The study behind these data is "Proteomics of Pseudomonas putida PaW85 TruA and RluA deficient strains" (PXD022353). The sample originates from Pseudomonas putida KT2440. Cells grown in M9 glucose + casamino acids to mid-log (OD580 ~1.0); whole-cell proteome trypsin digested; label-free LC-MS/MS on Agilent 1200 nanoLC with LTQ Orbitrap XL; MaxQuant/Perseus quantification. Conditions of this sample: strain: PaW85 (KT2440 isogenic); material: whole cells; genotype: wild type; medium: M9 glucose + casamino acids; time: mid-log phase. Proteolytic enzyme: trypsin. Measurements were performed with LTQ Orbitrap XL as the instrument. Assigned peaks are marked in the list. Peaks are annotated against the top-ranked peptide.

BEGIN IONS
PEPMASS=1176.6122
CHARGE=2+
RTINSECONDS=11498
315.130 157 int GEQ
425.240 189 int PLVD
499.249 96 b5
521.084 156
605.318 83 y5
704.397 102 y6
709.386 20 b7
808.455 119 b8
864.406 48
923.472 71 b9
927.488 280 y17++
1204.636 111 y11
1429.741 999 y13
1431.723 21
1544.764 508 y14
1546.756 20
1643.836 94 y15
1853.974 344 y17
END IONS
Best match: AIGEQPLVDPQGGC(+57.02)LIVTEISR
Match confidence: 90%
Modifications: carbamidomethylation on C14 | Chemical formula: C101H170N28O34S | Theoretical neutral mass: 2351.2155 Da | Intensity explained: 93% | Backbone bonds with an ion: 7 of 21 | From protein: Chemotaxis protein (PP_0802, Q88PP6) | Species: Pseudomonas putida | Precursor neutral mass: 2351.210 Da | Residues whose order the peaks leave open: A1-Q5, P6-L7, P10-Q11, G12-I16, T18-R22